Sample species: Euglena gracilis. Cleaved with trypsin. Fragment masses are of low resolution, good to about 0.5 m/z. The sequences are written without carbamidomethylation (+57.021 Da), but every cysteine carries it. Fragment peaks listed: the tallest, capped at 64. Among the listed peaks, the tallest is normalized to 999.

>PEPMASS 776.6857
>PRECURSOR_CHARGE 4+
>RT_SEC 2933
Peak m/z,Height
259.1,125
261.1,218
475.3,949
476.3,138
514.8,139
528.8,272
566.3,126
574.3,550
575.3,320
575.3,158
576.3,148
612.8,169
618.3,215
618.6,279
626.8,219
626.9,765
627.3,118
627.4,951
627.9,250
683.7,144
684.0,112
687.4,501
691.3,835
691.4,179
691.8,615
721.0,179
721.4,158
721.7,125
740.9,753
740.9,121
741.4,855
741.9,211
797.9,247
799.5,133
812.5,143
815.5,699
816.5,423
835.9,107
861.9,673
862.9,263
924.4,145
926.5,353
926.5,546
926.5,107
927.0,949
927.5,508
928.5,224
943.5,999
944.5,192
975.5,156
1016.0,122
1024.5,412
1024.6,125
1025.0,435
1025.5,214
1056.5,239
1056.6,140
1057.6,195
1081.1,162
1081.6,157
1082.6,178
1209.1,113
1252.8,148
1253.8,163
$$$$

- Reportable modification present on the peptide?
  No modifications to list.

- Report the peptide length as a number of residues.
  A total of 27 residues.

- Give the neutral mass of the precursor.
  It is 3102.714 Da, since (m/z − 1.00728) × 4 gives that value.

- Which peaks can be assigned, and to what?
  261.1 y2 +NK | 475.3 y4 +TI | 574.3 y5 +V | 687.4 y6 +I | 815.5 y7 +Q | 943.5 y8 +Q | 1056.6 y9 +I | 1252.8 y11 +PV | 741.4 b13++ | 797.9 b14++ +I | 683.7 b18+++ | 1081.1 b19++ +I | 721.4 b19+++ | 1209.1 b21++ +QQ | 528.8 b9++ or y9++ | 626.8 b11++ or y11++ | 691.3 b12++ or y12++ | 812.5 y14++ or b7-NH3 | 861.9 y15++ or b15++ | 926.5 y16++ or b16++ | 1024.5 y18++ or b18++ | 476.3 y4 M+1 | 816.5 y7 M+1 | 944.5 y8 M+1

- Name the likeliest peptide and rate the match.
  VEHVQHVVQPVEVIEEPVIQQIVTINK (0.99)

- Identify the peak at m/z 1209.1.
  m/z 1209.1: b21++, the first 21 residues (VEHVQHVVQPVEVIEEPVIQQ), charge 2+.

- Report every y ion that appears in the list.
  y2, y4, y5, y6, y7, y8, y9 and y11.

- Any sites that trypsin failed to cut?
  No.